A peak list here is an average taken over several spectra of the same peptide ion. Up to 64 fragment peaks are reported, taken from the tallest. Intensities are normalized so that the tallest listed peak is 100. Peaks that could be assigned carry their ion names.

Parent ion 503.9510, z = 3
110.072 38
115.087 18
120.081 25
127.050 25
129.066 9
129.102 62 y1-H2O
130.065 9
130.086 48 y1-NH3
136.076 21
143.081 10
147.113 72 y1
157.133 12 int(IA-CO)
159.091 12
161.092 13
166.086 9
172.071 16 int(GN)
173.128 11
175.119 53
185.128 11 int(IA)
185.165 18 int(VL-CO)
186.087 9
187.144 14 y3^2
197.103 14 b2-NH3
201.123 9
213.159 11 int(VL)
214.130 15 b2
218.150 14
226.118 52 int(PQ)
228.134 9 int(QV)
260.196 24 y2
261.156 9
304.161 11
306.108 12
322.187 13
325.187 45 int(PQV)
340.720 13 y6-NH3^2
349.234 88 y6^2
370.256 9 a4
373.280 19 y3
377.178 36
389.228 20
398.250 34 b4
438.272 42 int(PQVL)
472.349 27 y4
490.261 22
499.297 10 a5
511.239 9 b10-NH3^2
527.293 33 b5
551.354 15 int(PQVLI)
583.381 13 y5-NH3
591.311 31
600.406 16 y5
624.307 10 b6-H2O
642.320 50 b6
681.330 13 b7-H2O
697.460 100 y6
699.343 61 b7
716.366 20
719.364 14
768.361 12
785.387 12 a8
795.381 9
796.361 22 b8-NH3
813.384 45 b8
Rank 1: GRIAEDGNPQVLIK
Posterior probability: 0.99
Lower-ranked matches: none found
Molecular formula: C65H112N20O21 | Monoisotopic mass: 1508.8311 Da | Protein: Glutamine transport ATP-binding protein GlnQ (glnQ, P10346) | Protein's organism: Escherichia coli | Stretches of unproven order: G1-R2, I3-A4

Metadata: The analysed material came from Escherichia coli. Fragmentation | HCD.